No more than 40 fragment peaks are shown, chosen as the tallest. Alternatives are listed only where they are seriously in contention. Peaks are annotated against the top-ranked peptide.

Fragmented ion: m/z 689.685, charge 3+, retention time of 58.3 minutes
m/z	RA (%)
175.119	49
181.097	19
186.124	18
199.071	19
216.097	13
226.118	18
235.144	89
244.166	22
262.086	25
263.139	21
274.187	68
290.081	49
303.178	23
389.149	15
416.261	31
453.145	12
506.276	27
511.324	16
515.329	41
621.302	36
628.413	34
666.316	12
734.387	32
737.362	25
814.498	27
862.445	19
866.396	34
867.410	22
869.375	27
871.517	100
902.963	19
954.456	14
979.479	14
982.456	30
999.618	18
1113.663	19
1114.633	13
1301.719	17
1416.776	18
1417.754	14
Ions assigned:
- y1, 175.119
- internal KG, 186.124
- internal TN, 216.097
- a2, 235.144
- b2, 263.139
- y2, 303.178
- internal C[Carbamidomethyl]N[Deamidated]L, 389.149
- y3, 416.261
- y4, 515.329
- y5, 628.413
- y6, 814.498
- y7, 871.517
- y15++, 902.963
- y8, 999.618
- y9, 1113.663
- y11, 1301.719
- y12, 1416.776
Putative peptide: VYC[Carbamidomethyl]N[Deamidated]LDSTNKGWIVIQR
Match probability: 50%
Other possibilities: VYC[Carbamidomethyl]NLDSTN[Deamidated]KGWIVIQR (40%)
Too few site-determining ions to place the modification firmly.

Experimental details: Species: Dreissena polymorpha. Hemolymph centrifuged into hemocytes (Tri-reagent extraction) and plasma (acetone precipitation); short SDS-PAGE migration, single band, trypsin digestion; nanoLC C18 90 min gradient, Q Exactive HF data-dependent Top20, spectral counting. Digestion of the proteins employed trypsin. The peptides were measured on Q Exactive HF.